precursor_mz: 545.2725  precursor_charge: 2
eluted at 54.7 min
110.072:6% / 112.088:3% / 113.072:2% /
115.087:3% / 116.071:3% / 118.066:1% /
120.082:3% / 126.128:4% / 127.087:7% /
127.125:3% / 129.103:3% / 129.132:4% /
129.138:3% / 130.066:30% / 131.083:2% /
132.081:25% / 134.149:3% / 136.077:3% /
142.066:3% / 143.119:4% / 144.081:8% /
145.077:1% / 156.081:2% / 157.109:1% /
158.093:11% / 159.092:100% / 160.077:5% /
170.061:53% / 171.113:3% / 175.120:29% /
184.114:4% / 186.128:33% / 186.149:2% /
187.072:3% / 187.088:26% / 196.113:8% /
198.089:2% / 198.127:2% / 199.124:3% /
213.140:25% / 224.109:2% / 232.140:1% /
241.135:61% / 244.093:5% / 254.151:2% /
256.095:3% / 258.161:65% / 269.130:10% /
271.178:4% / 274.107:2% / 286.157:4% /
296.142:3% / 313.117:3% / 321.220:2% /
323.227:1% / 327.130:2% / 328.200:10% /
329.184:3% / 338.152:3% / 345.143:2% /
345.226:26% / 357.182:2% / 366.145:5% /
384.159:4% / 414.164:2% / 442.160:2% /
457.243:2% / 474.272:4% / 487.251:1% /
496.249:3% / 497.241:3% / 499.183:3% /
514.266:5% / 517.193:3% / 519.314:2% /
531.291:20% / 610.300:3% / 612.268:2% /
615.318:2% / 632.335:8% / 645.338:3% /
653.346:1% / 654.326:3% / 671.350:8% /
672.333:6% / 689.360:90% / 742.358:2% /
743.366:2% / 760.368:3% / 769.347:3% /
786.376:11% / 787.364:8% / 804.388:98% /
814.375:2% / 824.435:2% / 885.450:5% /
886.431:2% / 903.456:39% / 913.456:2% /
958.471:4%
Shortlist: {"WVDGTGEGLR": "very strong"}
Elemental formula: C47H72N14O16; Theoretical neutral mass: 1088.5251 Da; Share of listed intensity explained: 57%; Bond coverage: 8 of 9; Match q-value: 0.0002; From protein: Glutamine synthetase (Glul, P15105); Residues: 32-41; Precursor neutral mass: 1088.530 Da
Identified fragments: imm W (159.09); y8 (804.39); y7 (689.36); a2 (258.16); y9 (903.46); y1 (175.12); y3 (345.23); y5 (531.29); y1-NH3 (158.09); y8-H2O (786.38); y3-NH3 (328.20); y8-NH3 (787.36); y7-H2O (671.35); y6 (632.34); y7-NH3 (672.33); y9-H2O (885.45); int. GEG (244.09); y5-NH3 (514.27); int. GL-CO (143.12); b2 (286.16); y4 (474.27); y2-NH3 (271.18); imm R-NH3 (112.09); int. DGT-H2O (256.10); int. GL (171.11); int. GE (187.07); int. GTGE (345.14); y9-NH3 (886.43); y4-NH3 (457.24); y6-NH3 (615.32); int. DGT (274.11); y1-H2O (157.11)

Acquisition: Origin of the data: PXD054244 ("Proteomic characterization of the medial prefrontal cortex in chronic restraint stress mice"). The analysed material came from Mus musculus. Sample conditions: material: medial prefrontal cortex. Cleaved with trypsin. The instrument used was Orbitrap Fusion Lumos.